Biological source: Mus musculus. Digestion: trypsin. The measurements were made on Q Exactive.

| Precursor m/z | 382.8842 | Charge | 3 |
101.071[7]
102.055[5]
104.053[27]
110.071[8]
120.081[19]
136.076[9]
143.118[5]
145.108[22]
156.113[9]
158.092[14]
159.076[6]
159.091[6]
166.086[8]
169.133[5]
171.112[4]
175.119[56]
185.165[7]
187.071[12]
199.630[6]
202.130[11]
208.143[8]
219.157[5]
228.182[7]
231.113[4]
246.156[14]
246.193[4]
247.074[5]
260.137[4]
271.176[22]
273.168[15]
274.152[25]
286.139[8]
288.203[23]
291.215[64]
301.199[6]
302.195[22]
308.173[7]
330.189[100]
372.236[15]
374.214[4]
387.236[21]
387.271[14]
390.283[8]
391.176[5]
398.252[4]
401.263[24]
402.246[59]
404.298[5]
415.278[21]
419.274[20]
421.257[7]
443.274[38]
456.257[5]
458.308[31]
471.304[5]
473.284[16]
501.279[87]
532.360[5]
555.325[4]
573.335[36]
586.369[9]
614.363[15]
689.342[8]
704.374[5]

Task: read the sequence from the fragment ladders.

The precursor m/z of 382.8842 at charge 3+ translates to a neutral mass of 1145.631 Da.

Here is the y series, read from the C-terminus and starting from water plus a proton (19.018):
y1 175.119: +156.101 = R
y2 288.203: +113.084 = L/I
y3 387.271: +99.068 = V
y4 458.308: +71.037 = A
y5 573.335: +115.027 = D
y6 704.374: +131.039 = M
From the end of the y ladder to the whole peptide (MH+): 442.26 = an unassigned stretch

Start at 1.007 (a proton) and follow the b series from the N-terminus:
b1 202.130: +201.123 = G with the terminal +144.10
b2 330.189: +128.059 = Q
b3 443.274: +113.085 = L/I
b5 689.342: +246.068 = a gap (could be D + M, in either order)

The peptide comes out as (+144.10)-GQIMDAVIR, calculated mass 1145.635 Da. Note that the steps do not separate L from I.

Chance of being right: 99%
Ion assignments:
m/z 101.071: imm(Q)
m/z 104.053: imm(M)
m/z 143.118: internal AV-CO
m/z 145.108: intact tag
m/z 158.092: y1-NH3
m/z 159.076: internal DA-CO
m/z 171.112: internal AV
m/z 175.119: y1
m/z 187.071: internal DA
m/z 202.130: b1
m/z 247.074: internal MD
m/z 271.176: y2-NH3
m/z 286.139: internal DAV
m/z 288.203: y2
m/z 302.195: a2
m/z 330.189: b2
m/z 387.271: y3
m/z 415.278: a3
m/z 443.274: b3
m/z 458.308: y4
m/z 555.325: y5-H2O
m/z 573.335: y5
m/z 689.342: b5
m/z 704.374: y6